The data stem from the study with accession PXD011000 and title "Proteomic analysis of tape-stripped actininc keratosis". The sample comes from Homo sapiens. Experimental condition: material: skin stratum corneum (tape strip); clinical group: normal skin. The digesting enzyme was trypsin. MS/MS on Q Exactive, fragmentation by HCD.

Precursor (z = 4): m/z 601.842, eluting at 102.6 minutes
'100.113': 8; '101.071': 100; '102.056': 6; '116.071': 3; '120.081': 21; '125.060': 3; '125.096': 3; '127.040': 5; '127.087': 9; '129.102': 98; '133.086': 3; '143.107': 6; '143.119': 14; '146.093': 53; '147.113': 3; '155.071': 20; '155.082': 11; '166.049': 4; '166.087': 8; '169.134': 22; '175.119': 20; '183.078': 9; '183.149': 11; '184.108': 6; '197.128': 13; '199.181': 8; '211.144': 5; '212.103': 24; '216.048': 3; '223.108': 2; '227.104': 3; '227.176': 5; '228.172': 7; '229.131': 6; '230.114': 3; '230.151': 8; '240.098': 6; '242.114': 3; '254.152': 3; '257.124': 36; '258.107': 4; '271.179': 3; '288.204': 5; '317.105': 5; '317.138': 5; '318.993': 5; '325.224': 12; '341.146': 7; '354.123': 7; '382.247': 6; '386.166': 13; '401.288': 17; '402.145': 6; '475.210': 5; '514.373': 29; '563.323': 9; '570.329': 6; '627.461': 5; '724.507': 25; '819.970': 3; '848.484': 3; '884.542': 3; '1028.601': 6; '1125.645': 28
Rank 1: [Carbamidomethyl]-AQEPVKGPVSTKPGSC[Carbamidomethyl]PIILIR (more likely than not)
Neutral mass: 2403.339 Da
Annotation: 175.12 -> y1 +R, 288.20 -> y2 +I, 401.29 -> y3 +L, 514.37 -> y4 +I, 627.46 -> y5 +I, 724.51 -> y6 +P, 884.54 -> y7 +C[Carbamidomethyl], 1028.60 -> y9 +GS, 1125.65 -> y10 +P, 563.32 -> y10^2, 257.12 -> b2 +[Carbamidomethyl]-AQ, 386.17 -> b3 +E, 271.18 -> y2-17, 240.10 -> b2-17, 101.07 -> a1, 229.13 -> a2, 242.11 -> int. PGS, 254.15 -> int. GPV, 325.22 -> int. PVK, 382.25 -> int. PVKG, 402.15 -> int. PGSC[Carbamidomethyl], 102.06 -> immonium E